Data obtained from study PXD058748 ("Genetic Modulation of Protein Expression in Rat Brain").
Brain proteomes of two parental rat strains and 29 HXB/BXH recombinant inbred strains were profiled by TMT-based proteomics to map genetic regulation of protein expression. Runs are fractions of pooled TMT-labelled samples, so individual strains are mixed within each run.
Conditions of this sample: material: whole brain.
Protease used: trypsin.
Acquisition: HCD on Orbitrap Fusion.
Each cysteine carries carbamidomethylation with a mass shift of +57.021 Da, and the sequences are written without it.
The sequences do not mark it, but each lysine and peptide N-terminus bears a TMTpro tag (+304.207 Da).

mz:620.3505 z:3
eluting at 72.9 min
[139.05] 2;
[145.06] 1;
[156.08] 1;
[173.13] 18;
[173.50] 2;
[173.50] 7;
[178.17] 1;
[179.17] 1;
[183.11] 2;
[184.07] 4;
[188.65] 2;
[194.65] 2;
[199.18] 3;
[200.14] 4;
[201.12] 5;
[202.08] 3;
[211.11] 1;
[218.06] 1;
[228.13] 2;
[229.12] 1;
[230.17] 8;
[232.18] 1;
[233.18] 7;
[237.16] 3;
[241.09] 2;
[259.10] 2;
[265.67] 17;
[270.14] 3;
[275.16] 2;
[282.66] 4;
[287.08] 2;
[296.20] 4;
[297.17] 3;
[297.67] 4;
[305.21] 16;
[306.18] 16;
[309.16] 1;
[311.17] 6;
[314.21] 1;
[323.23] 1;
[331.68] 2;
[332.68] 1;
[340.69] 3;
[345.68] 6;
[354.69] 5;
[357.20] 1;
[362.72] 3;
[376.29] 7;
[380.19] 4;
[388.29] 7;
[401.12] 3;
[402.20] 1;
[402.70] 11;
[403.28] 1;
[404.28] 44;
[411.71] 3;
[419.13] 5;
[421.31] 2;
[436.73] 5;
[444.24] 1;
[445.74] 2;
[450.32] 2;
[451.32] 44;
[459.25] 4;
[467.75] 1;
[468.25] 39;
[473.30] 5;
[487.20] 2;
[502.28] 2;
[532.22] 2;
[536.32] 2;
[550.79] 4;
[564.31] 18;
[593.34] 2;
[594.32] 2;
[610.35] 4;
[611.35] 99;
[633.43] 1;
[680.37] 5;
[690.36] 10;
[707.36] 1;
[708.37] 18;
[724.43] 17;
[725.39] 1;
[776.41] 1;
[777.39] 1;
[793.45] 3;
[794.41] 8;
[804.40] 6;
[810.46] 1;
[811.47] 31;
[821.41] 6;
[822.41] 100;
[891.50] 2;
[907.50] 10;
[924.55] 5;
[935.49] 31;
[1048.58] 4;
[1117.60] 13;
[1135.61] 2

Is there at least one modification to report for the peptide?
Negative.

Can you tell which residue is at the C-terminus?
Residue: lysine (K).

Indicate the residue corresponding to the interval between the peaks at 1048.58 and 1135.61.
gap=87.03; residue=serine (S); residue mass=87.03

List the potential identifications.
VCGSNLLSICK
Assignment confidence: 99%

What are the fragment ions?
145.06 int GS, 173.13 int LS-CO, 183.11 int LS-H2O, 184.07 int SN-H2O, 200.14 int NL-CO, 201.12 int LS, 202.08 int SN, 218.06 int CG, 228.13 int NL, 241.09 int GSN-H2O, 259.10 int GSN, 296.20 int LLS-H2O, 297.67 y2-NH3++, 305.21 tag ion, 306.18 y2++, 314.21 int LLS, 362.72 y3++, 376.29 a1, 404.28 b1, 419.13 int CGSN, 451.32 y1, 536.32 a2, 564.31 b2, 593.34 a3, 594.32 y2-NH3, 611.35 y2, 680.37 a4, 690.36 b4-H2O, 708.37 b4, 724.43 y3, 793.45 y4-H2O, 794.41 a5, 804.40 b5-H2O, 811.47 y4, 822.41 b5, 907.50 a6, 924.55 y5, 935.49 b6, 1048.58 b7, 1117.60 b8-H2O, 1135.61 b8

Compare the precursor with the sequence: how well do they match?
With a calculated m/z of 620.3507, the error comes to -0.3 ppm.

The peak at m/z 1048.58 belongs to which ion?
The m/z 1048.58 peak is b7, meaning the first 7 residues (VCGSNLL), charge 1+.

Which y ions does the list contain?
y1, y2, y3, y4 and y5.